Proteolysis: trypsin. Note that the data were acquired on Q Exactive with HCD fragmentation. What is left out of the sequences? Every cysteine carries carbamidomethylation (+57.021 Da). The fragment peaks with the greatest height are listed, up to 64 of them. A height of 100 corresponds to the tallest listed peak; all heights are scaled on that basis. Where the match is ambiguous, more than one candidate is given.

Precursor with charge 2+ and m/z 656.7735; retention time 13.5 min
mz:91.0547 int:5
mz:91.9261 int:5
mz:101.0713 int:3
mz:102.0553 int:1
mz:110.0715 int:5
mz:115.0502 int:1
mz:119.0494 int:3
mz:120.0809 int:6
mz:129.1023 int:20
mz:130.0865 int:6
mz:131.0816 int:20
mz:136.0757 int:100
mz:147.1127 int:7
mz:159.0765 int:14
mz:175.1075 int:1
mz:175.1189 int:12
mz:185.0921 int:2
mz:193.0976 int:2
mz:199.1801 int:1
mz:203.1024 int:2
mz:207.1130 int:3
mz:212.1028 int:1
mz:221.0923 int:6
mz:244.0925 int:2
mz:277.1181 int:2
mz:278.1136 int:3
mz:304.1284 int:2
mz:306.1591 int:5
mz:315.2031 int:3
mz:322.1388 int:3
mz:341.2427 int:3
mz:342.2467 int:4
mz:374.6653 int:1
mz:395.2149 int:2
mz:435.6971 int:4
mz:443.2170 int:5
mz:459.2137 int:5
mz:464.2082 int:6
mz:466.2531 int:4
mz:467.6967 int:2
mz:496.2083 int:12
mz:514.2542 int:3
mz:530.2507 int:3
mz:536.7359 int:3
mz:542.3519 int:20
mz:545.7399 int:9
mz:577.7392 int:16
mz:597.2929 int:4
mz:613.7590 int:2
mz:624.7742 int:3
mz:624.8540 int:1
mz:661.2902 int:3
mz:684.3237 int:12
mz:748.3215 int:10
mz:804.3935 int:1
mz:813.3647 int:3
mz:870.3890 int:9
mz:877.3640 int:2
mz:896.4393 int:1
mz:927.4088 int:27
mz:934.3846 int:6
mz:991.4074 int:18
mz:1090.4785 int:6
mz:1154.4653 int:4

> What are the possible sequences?
SAYGGESM(+15.99)AHMR (98%)

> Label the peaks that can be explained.
136.08 [Y immonium]; 927.41 [y9-CH4SO]; 131.08 [a2]; 991.41 [y9]; 577.74 [y10++]; 159.08 [b2]; 175.12 [y1]; 496.21 [y9++]; 684.32 [y6-CH4SO]; 748.32 [y6]; 870.39 [y8-CH4SO]; 545.74 [y10-CH4SO++]; 934.38 [y8]; 464.21 [y9-CH4SO++]; 221.09 [int. YG]; 1090.48 [y10-CH4SO]; 443.22 [y3]; 306.16 [y2]; 110.07 [H immonium]; 597.29 [y5-CH4SO]; 1154.47 [y10]; 435.70 [y8-CH4SO++]; 278.11 [int. YGG]; 322.14 [b3]; 514.25 [y4]; 624.77 [precursor-CH4SO++]; 813.36 [y7-CH4SO]; 661.29 [y5]; 467.70 [y8++]; 193.10 [int. YG-CO]; 244.09 [int. GGE]; 877.36 [y7]; 304.13 [b3-H2O]; 374.67 [y6++]; 115.05 [int. GG]; 102.06 [E immonium]

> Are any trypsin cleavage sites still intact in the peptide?
Zero missed sites.